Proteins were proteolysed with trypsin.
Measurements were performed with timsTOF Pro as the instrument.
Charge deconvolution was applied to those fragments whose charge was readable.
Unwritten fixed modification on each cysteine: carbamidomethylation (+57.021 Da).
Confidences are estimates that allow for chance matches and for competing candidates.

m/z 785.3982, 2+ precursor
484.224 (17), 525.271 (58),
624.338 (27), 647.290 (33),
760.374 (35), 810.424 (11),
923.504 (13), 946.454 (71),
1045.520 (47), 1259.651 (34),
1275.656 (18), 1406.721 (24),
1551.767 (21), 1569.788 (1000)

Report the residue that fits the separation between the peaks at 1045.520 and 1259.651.
The peaks are 214.131 apart, matching lysine (K) with hydroxyisobutyrylation with residue mass 214.132.

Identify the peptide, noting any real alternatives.
YFK[hydroxyisobutyryl]VWLYHDGR (strong, 90%)

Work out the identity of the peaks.
y(4): 484.224
b(3): 525.271
b(4): 624.338
y(5): 647.290
y(6): 760.374
b(5): 810.424
b(6): 923.504
y(7): 946.454
y(8): 1045.520
y(9): 1259.651
y(10): 1406.721
precursor: 1569.788

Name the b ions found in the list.
b3, b4, b5 and b6.

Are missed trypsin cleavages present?
Missed sites: 0.

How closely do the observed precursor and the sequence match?
The error is +2.7 ppm relative to the theoretical m/z of 785.3961.

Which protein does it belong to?
Carnitine O-palmitoyltransferase 1, liver isoform (Cpt1a, P97742), residues 342 to 352.